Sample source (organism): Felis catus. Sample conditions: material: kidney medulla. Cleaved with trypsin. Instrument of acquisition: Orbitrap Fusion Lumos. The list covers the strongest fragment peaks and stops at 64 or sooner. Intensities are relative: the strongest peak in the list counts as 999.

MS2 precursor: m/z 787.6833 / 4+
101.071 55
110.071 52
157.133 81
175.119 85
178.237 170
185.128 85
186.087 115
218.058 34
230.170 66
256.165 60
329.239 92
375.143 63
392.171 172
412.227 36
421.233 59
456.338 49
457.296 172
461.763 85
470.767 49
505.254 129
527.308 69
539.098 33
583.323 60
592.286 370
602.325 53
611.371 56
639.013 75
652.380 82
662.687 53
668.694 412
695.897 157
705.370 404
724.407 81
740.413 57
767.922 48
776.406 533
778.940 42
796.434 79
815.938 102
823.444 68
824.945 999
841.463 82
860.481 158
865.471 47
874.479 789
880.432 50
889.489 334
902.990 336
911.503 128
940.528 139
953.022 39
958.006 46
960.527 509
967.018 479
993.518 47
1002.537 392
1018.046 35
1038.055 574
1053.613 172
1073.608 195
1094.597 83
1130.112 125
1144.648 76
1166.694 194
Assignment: (tmt)-VQPGETVLIHSGSGGVGQAAIAIALSLGC(cam)R
Estimated confidence: 0.99
Competing matches: nothing close
PTMs: a TMT 6/10/11-plex tag on the N-terminus and carbamidomethylation on C29
Elemental formula: C133[13C]4H232N39[15N]O42S
Theoretical neutral mass: 3146.7073 Da
Mass error: -1.0 ppm
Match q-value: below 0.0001
Protein match: Fatty acid synthase (FASN, A0ABI7YDG3)
Protein's organism: Felis catus
Neutral mass: 3146.704 Da
Fragment matches:
101.07 Q immonium
110.07 H immonium
157.13 int. AI-CO
175.12 y1
185.13 int. AI
186.09 int. GQ
218.06 int. GC(cam)
230.17 cleaved tag
256.17 int. AAI
329.24 b1
375.14 y3-NH3
392.17 y3
457.30 b2
505.25 y4
592.29 y5
611.37 b4
652.38 b10 2+
695.90 b11 2+
705.37 y6
724.41 b12 2+
740.41 b5
767.92 b13 2+
776.41 y7
796.43 b14 2+
815.94 b15-H2O 2+
823.44 b6-H2O
824.95 b15 2+
841.46 b6
874.48 b16 2+
889.49 y8
902.99 b17 2+
940.53 b7
958.01 b18-H2O 2+
960.53 y9
967.02 b18 2+
1002.54 b19 2+
1038.06 b20 2+
1053.61 b8
1073.61 y10
1094.60 b21 2+
1130.11 b22 2+
1144.65 y11
1166.69 b9